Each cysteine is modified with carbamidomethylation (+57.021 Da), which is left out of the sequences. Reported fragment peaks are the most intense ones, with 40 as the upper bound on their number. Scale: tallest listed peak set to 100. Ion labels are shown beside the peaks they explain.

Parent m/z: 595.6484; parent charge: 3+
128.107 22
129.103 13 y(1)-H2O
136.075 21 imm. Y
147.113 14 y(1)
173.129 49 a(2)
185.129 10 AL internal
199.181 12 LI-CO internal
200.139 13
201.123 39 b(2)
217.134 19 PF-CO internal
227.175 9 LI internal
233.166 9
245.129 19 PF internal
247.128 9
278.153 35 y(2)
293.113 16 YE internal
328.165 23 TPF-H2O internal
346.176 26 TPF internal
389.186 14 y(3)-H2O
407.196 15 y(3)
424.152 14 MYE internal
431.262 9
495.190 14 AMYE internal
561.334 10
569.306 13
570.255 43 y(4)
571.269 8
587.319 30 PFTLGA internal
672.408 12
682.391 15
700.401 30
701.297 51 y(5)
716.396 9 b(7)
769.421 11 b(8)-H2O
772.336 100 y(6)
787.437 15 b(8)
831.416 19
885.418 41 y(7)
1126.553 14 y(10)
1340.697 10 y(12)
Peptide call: VTPFTLGALIAMYEMK
Reliability: very high, 99%
Modified residues: none | Formula: C83H133N17O22S2 | Error: -1.1 ppm | Matched intensity: 80% | Cleavages seen: 12 of 15 | Taxon: Psylliodes chrysocephalus | Measured neutral mass: 1783.923 Da | Order not fixed by the main ion series: V1-T2, P3-F4, T5-L6

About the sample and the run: organism=Psylliodes chrysocephalus. Conditions of this sample: material: whole body, adult females (pool of 4). Protease: trypsin. Acquisition: HCD on Q Exactive.